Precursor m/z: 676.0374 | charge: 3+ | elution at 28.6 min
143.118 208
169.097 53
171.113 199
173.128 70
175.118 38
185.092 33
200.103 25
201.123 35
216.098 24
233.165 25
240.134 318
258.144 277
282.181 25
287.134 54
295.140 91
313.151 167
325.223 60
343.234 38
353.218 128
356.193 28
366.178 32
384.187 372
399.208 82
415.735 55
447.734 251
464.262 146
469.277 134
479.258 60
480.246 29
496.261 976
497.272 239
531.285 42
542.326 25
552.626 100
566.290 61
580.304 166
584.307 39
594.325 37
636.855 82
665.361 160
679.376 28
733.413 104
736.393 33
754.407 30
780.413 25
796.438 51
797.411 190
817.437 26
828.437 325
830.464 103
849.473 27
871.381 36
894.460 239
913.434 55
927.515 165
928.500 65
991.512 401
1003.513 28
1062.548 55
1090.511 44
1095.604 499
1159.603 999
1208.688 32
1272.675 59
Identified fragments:
* 175.118 = y1+ +R
* 797.411 = y7+
* 399.208 = y7++
* 894.460 = y8+ +P
* 447.734 = y8++
* 991.512 = y9+ +P
* 496.261 = y9++
* 1062.548 = y10+ +A
* 1159.603 = y11+ +P
* 580.304 = y11++
* 1272.675 = y12+ +L
* 736.393 = y14++ +QA
* 828.437 = y16++ +PS
* 928.500 = y18++ +SL
* 171.113 = b2+ +AV
* 258.144 = b3+ +S
* 754.407 = b8+
* 733.413 = y7-CH4SO+
* 830.464 = y8-CH4SO+
* 415.735 = y8-CH4SO++
* 927.515 = y9-CH4SO+
* 464.262 = y9-CH4SO++
* 1095.604 = y11-CH4SO+
* 1208.688 = y12-CH4SO+
* 796.438 = y16-CH4SO++
* 240.134 = b3-H2O+
* 353.218 = b4-H2O+
* 665.361 = b7-H2O+
* 143.118 = a2+
* 169.097 = int PA
* 173.128 = int SL-CO
* 185.092 = int PS
* 200.103 = int QA
* 201.123 = int SL
* 216.098 = int SQ
* 282.181 = int ALP
* 287.134 = int SQA
* 295.140 = int PSQ-H2O
* 313.151 = int PSQ
* 384.187 = int PSQA
* 497.272 = int PSQAL
* 594.325 = int PSQALP
Plausible peptides: {"AVSLPSQALPAPPPGHM(+15.99)AIR": 0.95}
PTMs: oxidation on M17; Precursor mass error: +3.7 ppm; Cleavages seen: 11 of 19; Residues whose order the peaks leave open: A1-V2, P5-S6, Q7-A8, P14-I19

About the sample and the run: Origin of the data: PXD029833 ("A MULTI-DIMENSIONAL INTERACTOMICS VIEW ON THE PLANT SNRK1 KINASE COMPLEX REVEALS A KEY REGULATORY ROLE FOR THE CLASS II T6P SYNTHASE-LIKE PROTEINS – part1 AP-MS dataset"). Organism(s): Arabidopsis thaliana. The digestion used trypsin.